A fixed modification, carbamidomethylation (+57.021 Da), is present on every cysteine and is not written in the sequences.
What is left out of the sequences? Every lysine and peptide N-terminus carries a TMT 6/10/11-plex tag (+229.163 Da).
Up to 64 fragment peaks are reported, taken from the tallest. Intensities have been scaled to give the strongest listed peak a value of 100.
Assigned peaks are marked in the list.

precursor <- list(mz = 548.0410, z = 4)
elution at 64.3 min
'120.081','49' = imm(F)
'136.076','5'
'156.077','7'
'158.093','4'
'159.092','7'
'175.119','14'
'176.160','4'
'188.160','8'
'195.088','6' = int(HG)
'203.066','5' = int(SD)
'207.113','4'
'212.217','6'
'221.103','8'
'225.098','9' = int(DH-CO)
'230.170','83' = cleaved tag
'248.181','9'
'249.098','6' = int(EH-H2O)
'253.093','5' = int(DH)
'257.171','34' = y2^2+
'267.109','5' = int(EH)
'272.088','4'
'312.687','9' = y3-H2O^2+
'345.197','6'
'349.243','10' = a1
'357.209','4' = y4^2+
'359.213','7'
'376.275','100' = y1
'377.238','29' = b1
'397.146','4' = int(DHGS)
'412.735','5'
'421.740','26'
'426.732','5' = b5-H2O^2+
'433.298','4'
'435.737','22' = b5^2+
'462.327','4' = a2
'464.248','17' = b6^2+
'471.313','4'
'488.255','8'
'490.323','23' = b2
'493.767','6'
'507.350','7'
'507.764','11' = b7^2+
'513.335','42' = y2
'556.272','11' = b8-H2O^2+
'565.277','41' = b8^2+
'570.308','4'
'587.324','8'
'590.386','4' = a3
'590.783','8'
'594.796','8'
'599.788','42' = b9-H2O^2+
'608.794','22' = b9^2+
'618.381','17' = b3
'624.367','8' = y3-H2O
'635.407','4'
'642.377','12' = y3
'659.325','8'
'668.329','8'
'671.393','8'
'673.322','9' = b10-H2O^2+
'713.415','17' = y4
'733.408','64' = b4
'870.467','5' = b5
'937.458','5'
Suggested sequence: FLQDHGSDSFLAEHK, probability 99%
Mods: only the fixed ones
Theoretical neutral mass: 2188.1319 Da
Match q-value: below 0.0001
Taxon: Mus musculus
Neutral mass: 2188.135 Da

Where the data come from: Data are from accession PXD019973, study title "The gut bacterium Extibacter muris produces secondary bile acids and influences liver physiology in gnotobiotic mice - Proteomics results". The sample originates from Mus musculus. Sample details: material: liver. Proteins were subjected to digestion with trypsin. The mass spectrometer used for acquisition was Q Exactive HF.